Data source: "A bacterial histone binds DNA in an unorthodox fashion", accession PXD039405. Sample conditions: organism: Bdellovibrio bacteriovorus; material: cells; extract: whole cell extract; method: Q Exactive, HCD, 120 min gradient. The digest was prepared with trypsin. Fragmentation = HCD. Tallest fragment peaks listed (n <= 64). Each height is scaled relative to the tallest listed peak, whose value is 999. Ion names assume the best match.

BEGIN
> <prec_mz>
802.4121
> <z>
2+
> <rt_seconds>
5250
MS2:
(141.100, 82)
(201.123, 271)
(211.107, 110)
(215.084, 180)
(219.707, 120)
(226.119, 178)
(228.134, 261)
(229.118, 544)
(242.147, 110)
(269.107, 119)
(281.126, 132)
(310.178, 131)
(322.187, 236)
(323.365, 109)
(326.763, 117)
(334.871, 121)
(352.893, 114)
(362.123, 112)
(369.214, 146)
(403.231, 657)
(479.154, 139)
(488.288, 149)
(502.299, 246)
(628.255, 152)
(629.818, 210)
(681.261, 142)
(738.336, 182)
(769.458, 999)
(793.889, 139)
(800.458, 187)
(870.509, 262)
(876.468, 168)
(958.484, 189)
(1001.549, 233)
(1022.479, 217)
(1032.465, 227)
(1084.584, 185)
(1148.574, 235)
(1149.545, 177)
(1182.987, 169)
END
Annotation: 769.458: y_8, 403.231: y_4, 229.118: b_2, 201.123: a_2, 870.509: y_9, 228.134: internal-VQ, 502.299: y_5, 1148.574: y_11, 1001.549: y_10, 629.818: y_12-H2O 2+, 1084.584: y_11-CH4SO, 369.214: internal-TPAV, 310.178: b_3-H2O, 211.107: b_2-H2O
Best hit: EVVQM(ox)MTPAVVAANK (98%)
Chemical formula: C68H118N18O22S2
Mass error: -0.8 ppm
Share of listed intensity explained: 53%
Bond coverage: 7 of 14
Neutral mass: 1602.810 Da
Order not fixed by the main ion series: E1-V2, V3-Q4, P8-V10, A12-K15